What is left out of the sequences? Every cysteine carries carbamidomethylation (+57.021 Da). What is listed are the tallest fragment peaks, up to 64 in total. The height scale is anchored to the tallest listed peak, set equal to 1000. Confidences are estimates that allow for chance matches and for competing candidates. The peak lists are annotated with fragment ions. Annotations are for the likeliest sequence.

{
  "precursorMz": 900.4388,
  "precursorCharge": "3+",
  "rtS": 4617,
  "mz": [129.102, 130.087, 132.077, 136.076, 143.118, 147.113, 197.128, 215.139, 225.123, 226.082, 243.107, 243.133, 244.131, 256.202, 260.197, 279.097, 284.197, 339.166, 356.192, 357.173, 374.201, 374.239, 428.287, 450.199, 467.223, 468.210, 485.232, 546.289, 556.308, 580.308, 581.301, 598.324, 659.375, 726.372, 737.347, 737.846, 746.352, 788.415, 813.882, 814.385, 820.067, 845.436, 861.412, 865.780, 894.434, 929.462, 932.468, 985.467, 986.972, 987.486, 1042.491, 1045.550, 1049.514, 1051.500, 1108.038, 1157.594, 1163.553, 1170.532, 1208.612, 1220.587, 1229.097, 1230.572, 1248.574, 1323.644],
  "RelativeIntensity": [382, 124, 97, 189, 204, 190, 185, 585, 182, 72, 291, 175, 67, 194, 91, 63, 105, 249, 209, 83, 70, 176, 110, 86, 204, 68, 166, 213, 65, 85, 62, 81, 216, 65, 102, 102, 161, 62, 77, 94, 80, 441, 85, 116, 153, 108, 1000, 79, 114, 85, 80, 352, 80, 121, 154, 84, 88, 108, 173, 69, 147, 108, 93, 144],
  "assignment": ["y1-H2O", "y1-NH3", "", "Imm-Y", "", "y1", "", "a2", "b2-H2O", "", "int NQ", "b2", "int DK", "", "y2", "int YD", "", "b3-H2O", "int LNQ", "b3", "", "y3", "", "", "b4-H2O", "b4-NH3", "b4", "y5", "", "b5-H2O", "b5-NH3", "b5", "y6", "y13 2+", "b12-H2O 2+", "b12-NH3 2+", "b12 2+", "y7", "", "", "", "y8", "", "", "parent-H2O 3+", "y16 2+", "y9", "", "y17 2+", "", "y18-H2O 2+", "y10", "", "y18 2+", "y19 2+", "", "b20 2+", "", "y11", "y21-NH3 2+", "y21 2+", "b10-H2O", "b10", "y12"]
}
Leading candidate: ELNQLEDKYDKDYLSGELGDNLK
Estimated confidence: very strong
Mods: none | Molecular formula: C117H183N29O44 | Mass error: -1.0 ppm | Bond coverage: 18 of 22 | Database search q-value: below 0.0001 | Protein: Fibrillin-1 (FBN1, P35555) | Organism: Homo sapiens | Stretches of unproven order: E1-L2, K8-D10, G19-D20

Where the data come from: The sample was obtained from Homo sapiens. Experimental condition: strain: LN308 glioblastoma cell line; material: conditioned medium (secretome); medium: serum-free DMEM; extract: ethanol-precipitated proteins, tryptic digest. Enzyme used for proteolysis: trypsin. Instrument: Q Exactive; fragmentation: HCD.